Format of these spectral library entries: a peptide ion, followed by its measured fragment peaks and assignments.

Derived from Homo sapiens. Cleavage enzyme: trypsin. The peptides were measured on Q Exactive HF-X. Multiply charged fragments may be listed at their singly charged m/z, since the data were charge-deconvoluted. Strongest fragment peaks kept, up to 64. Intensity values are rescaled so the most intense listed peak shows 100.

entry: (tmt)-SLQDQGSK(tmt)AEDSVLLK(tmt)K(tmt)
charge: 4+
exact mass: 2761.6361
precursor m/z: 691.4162
173.150 / 1% | 176.160 / 1% | 188.160 / 1% | 230.171 / 15% = cleaved tag |
317.203 / 3% = b1 | 376.277 / 4% = y1 | 430.288 / 2% = b2 | 558.347 / 2% = b3 |
673.374 / 9% = b4 | 733.536 / 3% = y2 | 846.621 / 4% = y3 | 945.488 / 1% = b7 |
959.704 / 4% = y4 | 1145.806 / 10% = y6 | 1260.834 / 2% = y7 | 1302.746 / 2% = b8 |
1389.875 / 2% = y8 | 1460.913 / 3% = y9 | 1462.732 / 1% | 1502.827 / 1% = b10 |
1600.851 / 1% | 1617.854 / 8% = b11 | 1704.887 / 2% = b12 | 1803.957 / 2% = b13 |
1806.104 / 1% | 1906.209 / 1% | 1933.159 / 1% | 1935.165 / 2% |
1962.228 / 2% = y12 | 2073.278 / 3% | 2090.286 / 10% = y13 | 2205.311 / 2% = y14 |
2334.375 / 2% | 2377.367 / 3% | 2387.384 / 2% = b16 | 2405.398 / 2% |
2430.383 / 3% | 2435.395 / 2% | 2446.460 / 2% = y16 | 2448.397 / 8% |
2453.416 / 6% | 2533.490 / 6% | 2589.512 / 10% | 2606.530 / 66% |
2744.641 / 6% | 2762.653 / 100% = prec
Estimated probability: 99%

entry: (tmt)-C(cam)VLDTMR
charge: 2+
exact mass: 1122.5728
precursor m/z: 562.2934
102.055 / 4% | 104.053 / 14% = M immonium | 110.072 / 10% | 112.087 / 13% = R-NH3 immonium |
115.087 / 10% | 116.071 / 10% | 120.081 / 17% | 136.076 / 10% |
144.115 / 4% | 144.122 / 4% | 157.098 / 4% | 158.093 / 26% = y1-NH3 |
159.092 / 7% | 173.150 / 7% | 174.070 / 6% | 175.087 / 4% |
175.120 / 100% = y1 | 175.157 / 4% | 176.160 / 6% | 186.153 / 6% |
188.160 / 10% | 205.101 / 8% = internal-TM-CO | 214.307 / 6% | 230.171 / 82% = cleaved tag |
231.142 / 5% | 233.096 / 4% = internal-TM | 233.129 / 5% | 240.099 / 4% |
248.181 / 5% | 261.124 / 4% | 289.134 / 11% = y2-NH3 | 306.160 / 6% = y2 |
315.260 / 7% | 343.255 / 14% | 362.207 / 12% = a1 | 363.182 / 9% |
376.277 / 12% | 390.182 / 5% = y3-NH3 | 390.202 / 32% = b1 | 407.208 / 72% = y3 |
435.237 / 23% | 442.324 / 12% | 447.313 / 5% | 461.276 / 9% = a2 |
489.271 / 31% = b2 | 530.835 / 4% | 574.360 / 4% = a3 | 602.355 / 15% = b3 |
617.395 / 5% | 635.321 / 6% = y5 | 682.300 / 7% | 689.379 / 6% |
717.383 / 57% = b4 | 734.388 / 7% = y6 | 789.488 / 5% | 800.420 / 4% = b5-H2O |
818.429 / 15% = b5 | 894.409 / 8% | 965.452 / 5% | 966.451 / 23% |
968.464 / 12% | 969.462 / 16% | 1123.582 / 59% = prec | 1177.634 / 7%
Estimated probability: 98%

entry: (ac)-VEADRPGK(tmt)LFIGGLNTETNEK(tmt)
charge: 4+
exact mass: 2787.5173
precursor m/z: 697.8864
102.055 / 26% = E immonium | 110.072 / 9% | 114.092 / 25% = a1 | 120.081 / 11% = F immonium |
142.087 / 14% = b1 | 153.066 / 5% | 171.077 / 5% | 185.093 / 5% |
198.088 / 12% = internal-NT-H2O | 199.072 / 6% | 203.103 / 7% = internal-TE-CO | 213.088 / 8% = internal-TE-H2O |
216.099 / 17% = internal-NT | 228.135 / 7% = internal-LN | 230.171 / 64% = cleaved tag | 231.098 / 8% = internal-TE |
271.130 / 11% = b2 | 313.246 / 9% | 376.277 / 74% = y1 | 458.283 / 15% |
487.309 / 15% = y2-H2O | 505.320 / 46% = y2 | 571.367 / 5% | 602.336 / 14% = y3-NH3 |
613.296 / 9% = b5 | 685.410 / 5% | 703.384 / 12% = y4-NH3 | 720.412 / 44% = y4 |
832.429 / 5% = y5-NH3 | 1014.679 / 5% | 1096.634 / 5% = a8 | 1124.630 / 8% = b8 |
1155.723 / 7% | 1209.719 / 13% = a9 | 1221.724 / 5% | 1237.717 / 49% = b9 |
1239.726 / 12% | 1243.702 / 6% | 1341.790 / 10% | 1356.788 / 25% = a10 |
1382.852 / 6% | 1384.783 / 51% = b10 | 1413.806 / 5% | 1469.877 / 12% = a11 |
1471.828 / 8% | 1495.856 / 6% | 1497.869 / 25% = b11 | 1554.892 / 36% = b12 |
1568.920 / 10% | 1583.916 / 20% = a13 | 1611.911 / 100% = b13 | 1697.002 / 37% = a14 |
1724.997 / 28% = b14 | 1742.021 / 5% | 1780.998 / 4% | 1811.040 / 5% = a15 |
1839.038 / 58% = b15 | 1879.064 / 4% | 1896.074 / 8% | 1912.090 / 8% = a16 |
1922.076 / 14% = b16-H2O | 1940.086 / 5% = b16 | 2070.131 / 5% | 2092.222 / 14%
Estimated probability: 99%